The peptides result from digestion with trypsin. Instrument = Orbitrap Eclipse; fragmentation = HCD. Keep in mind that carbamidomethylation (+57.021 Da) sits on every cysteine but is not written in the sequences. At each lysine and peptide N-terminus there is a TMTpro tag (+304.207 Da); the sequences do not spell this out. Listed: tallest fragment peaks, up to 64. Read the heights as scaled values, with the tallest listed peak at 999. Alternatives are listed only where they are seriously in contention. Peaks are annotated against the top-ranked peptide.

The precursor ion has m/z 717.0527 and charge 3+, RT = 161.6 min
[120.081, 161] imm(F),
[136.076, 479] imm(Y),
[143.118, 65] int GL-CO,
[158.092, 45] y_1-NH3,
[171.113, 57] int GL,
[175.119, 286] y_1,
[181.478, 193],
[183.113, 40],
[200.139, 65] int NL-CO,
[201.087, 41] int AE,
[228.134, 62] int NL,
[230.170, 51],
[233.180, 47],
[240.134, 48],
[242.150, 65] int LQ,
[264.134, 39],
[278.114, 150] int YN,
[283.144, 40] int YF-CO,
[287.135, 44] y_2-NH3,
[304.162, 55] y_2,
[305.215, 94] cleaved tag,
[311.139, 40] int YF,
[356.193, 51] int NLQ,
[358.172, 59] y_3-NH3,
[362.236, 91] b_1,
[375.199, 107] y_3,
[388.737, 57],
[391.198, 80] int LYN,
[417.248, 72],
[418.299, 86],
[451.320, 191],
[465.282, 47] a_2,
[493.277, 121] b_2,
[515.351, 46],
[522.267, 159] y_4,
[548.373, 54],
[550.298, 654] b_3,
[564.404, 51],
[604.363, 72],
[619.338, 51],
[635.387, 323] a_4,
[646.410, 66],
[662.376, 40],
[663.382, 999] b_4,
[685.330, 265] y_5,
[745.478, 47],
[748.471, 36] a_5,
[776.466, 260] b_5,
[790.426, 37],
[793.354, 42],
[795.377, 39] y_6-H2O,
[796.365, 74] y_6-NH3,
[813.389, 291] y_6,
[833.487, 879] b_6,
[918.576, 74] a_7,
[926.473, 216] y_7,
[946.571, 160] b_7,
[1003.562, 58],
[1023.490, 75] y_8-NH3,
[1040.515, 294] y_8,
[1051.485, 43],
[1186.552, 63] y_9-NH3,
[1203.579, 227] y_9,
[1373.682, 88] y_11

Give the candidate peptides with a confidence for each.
{"GMGLLGLYNLQYFAER": "99%"}

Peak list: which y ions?
y1, y2, y3, y4, y5, y6, y7, y8, y9 and y11.

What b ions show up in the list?
b1, b2, b3, b4, b5, b6 and b7.